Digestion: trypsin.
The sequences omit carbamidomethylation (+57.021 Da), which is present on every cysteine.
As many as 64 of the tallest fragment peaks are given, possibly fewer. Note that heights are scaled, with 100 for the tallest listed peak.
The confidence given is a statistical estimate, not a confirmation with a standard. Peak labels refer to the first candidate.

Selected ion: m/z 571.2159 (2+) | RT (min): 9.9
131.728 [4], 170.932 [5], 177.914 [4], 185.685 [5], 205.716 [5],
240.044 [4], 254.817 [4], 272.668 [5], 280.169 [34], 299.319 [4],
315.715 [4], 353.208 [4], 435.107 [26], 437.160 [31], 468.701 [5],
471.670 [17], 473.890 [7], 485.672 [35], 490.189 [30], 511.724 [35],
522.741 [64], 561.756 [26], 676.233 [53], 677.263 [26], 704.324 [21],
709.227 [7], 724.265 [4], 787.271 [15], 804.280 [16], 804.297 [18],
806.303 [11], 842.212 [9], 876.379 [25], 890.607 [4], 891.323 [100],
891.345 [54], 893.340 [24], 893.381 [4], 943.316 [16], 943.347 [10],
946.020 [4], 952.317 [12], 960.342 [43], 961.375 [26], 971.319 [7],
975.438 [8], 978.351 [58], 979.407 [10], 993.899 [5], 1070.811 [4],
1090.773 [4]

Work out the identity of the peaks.
676.23: y4; 804.30: y5; 891.32: y6; 978.35: y7; 709.23: b5; 787.27: y5-NH3; 437.16: y6-H2O++; 960.34: y7-H2O

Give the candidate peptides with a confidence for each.
YSSQY(ph)EER
Confidence: high
Other contenders: none